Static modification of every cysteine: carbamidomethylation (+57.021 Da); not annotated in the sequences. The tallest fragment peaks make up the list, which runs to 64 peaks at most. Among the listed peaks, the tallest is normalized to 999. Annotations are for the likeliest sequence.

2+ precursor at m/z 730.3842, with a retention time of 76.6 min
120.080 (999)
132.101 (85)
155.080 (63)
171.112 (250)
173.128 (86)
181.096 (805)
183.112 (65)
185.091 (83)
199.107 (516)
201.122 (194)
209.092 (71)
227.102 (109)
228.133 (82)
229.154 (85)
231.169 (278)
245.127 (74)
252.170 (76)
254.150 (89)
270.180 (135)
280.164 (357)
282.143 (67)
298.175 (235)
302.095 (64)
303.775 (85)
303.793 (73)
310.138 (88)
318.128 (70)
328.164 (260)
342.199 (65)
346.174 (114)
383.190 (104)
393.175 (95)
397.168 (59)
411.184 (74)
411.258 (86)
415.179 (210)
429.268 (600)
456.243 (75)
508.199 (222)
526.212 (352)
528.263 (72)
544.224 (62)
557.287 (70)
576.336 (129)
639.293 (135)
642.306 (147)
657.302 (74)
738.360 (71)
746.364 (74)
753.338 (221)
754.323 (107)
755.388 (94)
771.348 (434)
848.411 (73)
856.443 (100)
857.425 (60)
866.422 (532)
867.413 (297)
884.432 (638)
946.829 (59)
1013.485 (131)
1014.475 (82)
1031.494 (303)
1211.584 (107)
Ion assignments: 120.080 -> Imm-F, 132.101 -> y1, 173.128 -> internal-TV-28, 183.112 -> internal-TV-18, 199.107 -> a2, 201.122 -> internal-TV, 209.092 -> b2-18, 227.102 -> b2, 228.133 -> internal-LN, 231.169 -> y2, 245.127 -> internal-FP, 280.164 -> internal-PTV-18, 298.175 -> internal-PTV, 310.138 -> b3-18, 318.128 -> internal-TTD, 328.164 -> internal-FPT-18, 346.174 -> internal-FPT, 411.184 -> b4-18, 411.258 -> y4-18, 415.179 -> internal-PTTD, 429.268 -> y4, 456.243 -> internal-DLNI, 526.212 -> b5-18, 528.263 -> internal-PTTDL, 544.224 -> b5, 576.336 -> y5, 639.293 -> b6-18, 642.306 -> internal-PTTDLN, 657.302 -> b6, 753.338 -> b7-18, 754.323 -> b7-17, 771.348 -> b7, 866.422 -> b8-18, 867.413 -> b8-17, 884.432 -> b8, 1013.485 -> b9-18, 1014.475 -> b9-17, 1031.494 -> b9, 1211.584 -> b11-18
Leading candidate: EPTTDLNIFPTVL (confidence 99%)
Error: -4.6 ppm | Intensity explained: 74% | Cleavages seen: 8 of 12 | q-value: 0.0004 | Protein match: Uncharacterized protein LOC116287108 (LOC116287108, A0A6P8HA61) | Protein positions: 1071-1083 | Residues whose order the peaks leave open: E1-P2, T3-D5, P10-T11

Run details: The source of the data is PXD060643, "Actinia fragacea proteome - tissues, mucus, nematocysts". Sampled organism(s): Actinia fragacea. Sample conditions: extract: SDT buffer protein extract, trypsin digest. The proteins were cleaved with trypsin. Instrument and fragmentation method: Q Exactive HF, HCD.